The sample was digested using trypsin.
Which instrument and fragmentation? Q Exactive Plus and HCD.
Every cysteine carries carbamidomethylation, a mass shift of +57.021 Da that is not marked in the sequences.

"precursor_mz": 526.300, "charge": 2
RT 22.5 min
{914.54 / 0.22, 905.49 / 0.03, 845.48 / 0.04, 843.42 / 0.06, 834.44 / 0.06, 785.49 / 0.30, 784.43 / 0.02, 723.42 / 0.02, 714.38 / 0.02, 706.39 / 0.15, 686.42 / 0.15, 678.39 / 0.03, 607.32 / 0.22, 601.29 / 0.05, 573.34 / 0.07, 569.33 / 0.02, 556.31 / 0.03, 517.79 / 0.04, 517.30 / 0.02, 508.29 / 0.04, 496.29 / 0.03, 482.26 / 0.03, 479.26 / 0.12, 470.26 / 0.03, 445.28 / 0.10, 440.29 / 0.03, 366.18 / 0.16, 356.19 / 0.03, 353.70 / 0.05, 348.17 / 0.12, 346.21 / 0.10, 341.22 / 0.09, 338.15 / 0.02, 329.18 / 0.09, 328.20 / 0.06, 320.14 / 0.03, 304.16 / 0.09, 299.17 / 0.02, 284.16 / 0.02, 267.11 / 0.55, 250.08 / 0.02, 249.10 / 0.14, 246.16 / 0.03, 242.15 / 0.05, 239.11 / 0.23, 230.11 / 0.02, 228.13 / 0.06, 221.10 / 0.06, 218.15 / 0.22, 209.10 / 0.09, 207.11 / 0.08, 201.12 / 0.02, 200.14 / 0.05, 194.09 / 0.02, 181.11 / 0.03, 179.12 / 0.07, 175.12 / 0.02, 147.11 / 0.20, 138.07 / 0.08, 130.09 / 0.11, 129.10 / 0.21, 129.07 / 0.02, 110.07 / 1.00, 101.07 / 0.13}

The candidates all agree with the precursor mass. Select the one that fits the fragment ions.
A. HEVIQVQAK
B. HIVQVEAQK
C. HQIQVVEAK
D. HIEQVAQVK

A

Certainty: 0.99
Marked peaks:
imm(Q) 101.07
imm(H) 110.07
y1-H2O 129.10
y1-NH3 130.09
y1 147.11
y2-H2O 200.14
y2-NH3 201.12
y2 218.15
int QV 228.13
a2 239.11
int IQ 242.15
b2-H2O 249.10
b2 267.11
int VQA 299.17
b5^2+ 304.16
y3-H2O 328.20
y3-NH3 329.18
int VIQ 341.22
y3 346.21
b3-H2O 348.17
b6^2+ 353.70
int QVQ 356.19
b3 366.18
int VIQV 440.29
y4 445.28
int EVIQ 470.26
b4 479.26
y5-NH3 556.31
y5 573.34
b5 607.32
a6 678.39
y6 686.42
b6 706.39
y7 785.49
b7 834.44
b8 905.49
y8 914.54